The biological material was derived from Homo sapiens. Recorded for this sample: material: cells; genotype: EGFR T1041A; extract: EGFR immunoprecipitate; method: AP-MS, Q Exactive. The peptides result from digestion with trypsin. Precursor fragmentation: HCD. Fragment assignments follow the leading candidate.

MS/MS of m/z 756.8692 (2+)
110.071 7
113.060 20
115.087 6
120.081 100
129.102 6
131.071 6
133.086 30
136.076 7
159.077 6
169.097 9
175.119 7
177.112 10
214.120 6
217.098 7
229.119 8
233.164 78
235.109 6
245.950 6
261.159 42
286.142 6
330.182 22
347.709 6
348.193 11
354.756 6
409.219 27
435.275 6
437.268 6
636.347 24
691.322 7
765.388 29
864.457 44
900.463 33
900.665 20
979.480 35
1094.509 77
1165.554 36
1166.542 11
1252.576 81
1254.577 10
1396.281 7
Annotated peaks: 175.12 -> y1 | 409.22 -> y3 | 636.35 -> y5 | 765.39 -> y6 | 864.46 -> y7 | 979.48 -> y8 | 1094.51 -> y9 | 1165.55 -> y10 | 1252.58 -> y11 | 261.16 -> b2 | 348.19 -> b3 | 691.32 -> y12-H2O++ | 330.18 -> b3-H2O | 233.16 -> a2 | 159.08 -> int(SA) | 217.10 -> int(FS-H2O) | 229.12 -> int(VE) | 235.11 -> int(FS) | 120.08 -> imm(F)
Peptide matches:
- LFSAN[Deamidated]DVENIFSR | 99%
Elemental formula: C67H101N17O23
Theoretical neutral mass: 1511.7256 Da
Explained intensity: 74%
Taxon: Homo sapiens
Measured neutral mass: 1511.724 Da
Order not shown by the fragments: L1-F2, N9-I10, F11-S12